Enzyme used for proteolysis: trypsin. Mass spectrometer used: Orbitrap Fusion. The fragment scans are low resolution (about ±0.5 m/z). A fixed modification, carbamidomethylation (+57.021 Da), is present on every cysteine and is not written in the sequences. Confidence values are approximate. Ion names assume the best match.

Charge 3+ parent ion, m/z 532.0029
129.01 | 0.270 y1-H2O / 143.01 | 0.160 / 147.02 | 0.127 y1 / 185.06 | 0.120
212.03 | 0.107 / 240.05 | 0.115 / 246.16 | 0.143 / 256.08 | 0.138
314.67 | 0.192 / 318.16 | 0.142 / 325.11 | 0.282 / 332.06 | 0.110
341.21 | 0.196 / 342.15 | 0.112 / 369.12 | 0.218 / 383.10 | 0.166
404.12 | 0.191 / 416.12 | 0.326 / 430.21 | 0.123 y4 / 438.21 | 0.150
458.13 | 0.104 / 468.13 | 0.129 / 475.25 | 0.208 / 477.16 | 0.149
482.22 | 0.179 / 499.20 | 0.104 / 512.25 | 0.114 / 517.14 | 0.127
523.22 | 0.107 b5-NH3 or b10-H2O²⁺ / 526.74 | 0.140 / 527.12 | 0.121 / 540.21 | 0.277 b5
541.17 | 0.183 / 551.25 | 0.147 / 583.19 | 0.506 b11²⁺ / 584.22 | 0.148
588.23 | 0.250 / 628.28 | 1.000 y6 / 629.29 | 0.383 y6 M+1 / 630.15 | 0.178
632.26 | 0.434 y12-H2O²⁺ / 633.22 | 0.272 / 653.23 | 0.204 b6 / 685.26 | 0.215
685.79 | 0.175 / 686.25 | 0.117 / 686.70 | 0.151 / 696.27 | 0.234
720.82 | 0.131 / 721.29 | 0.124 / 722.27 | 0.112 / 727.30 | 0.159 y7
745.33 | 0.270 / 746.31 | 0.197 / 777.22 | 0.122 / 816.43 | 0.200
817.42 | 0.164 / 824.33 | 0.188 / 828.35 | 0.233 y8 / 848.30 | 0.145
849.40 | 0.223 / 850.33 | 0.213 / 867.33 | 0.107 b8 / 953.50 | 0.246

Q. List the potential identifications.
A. SKPNLLLTVPTGLLK (high)

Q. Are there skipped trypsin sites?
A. None present.

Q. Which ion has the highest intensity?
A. The peak at m/z 628.28 is y6: the last 6 residues (PTGLLK), charge 1+.